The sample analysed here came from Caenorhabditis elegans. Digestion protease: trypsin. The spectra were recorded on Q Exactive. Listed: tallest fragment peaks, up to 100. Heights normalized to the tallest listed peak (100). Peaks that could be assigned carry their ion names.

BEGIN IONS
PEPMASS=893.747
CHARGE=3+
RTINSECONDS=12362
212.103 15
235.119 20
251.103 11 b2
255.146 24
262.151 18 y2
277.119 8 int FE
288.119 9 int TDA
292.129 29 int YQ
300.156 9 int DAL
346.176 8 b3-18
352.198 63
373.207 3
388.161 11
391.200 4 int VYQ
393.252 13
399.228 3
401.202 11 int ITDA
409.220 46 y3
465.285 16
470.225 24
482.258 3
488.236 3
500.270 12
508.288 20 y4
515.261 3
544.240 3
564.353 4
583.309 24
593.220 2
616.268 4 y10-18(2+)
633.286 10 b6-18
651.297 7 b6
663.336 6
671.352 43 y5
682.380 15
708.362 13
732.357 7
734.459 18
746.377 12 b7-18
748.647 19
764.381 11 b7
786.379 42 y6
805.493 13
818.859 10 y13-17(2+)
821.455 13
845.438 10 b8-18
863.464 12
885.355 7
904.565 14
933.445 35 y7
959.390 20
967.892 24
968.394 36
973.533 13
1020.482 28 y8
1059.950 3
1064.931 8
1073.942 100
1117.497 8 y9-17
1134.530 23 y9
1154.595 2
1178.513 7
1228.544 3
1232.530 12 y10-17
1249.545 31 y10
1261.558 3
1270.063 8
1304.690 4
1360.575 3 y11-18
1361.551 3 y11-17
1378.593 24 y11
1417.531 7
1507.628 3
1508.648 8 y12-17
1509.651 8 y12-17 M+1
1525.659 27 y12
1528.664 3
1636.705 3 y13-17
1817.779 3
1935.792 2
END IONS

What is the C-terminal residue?
It is arginine (R).

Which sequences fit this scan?
YSITDALVYQFEDNSFDYVFSR [0.99]

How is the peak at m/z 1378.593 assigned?
For m/z 1378.593, the assignment is y11: the last 11 residues (EDNSFDYVFSR), charge 1+.

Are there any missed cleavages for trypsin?
No missed sites.

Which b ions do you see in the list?
b2, b6 and b7.

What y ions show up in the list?
y2, y3, y4, y5, y6, y7, y8, y9, y10, y11 and y12.